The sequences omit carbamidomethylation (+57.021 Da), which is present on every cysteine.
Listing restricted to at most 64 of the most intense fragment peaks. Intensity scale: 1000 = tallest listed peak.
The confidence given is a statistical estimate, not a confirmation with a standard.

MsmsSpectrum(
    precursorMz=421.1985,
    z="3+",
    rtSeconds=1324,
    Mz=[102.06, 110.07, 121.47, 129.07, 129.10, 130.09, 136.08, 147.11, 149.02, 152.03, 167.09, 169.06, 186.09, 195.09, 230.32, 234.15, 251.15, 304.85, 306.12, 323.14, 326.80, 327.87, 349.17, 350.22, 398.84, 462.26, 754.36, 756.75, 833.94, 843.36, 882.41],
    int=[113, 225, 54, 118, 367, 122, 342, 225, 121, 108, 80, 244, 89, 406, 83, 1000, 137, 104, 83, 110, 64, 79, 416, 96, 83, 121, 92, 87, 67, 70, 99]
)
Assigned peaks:
| m/z | ion |
|---|---|
| 147.11 | y1 |
| 234.15 | y2 |
| 349.17 | y3 |
| 462.26 | y4 |
| 754.36 | y6 |
| 186.09 | b2 |
| 129.10 | y1-H2O |
| 130.09 | y1-NH3 |
| 169.06 | b2-NH3 |
| 167.09 | int. GH-CO |
| 195.09 | int. GH |
| 323.14 | int. QGH |
| 102.06 | Imm-E |
| 110.07 | Imm-H |
| 136.08 | Imm-Y |
ID: GQGHQYELN(+0.98)SK (secure)
PTMs: deamidation on N9
Monoisotopic mass: 1260.5735 Da
Mass error: +0.2 ppm
Bonds covered: 6 of 10
From protein: E3 SUMO-protein ligase CBX4 (CBX4, O00257)
Location: 115-125
Species: Homo sapiens
Neutral mass: 1260.574 Da

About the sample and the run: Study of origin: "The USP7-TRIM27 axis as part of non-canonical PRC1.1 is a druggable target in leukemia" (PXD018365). The sample was taken from Homo sapiens. The sample: strain: K562; genotype: expressing GFP-RING1B; treatment: vehicle (DMSO); extract: GFP-Trap pull-down. Proteins were subjected to digestion with trypsin. The spectra come from Q Exactive, and fragmentation was by HCD.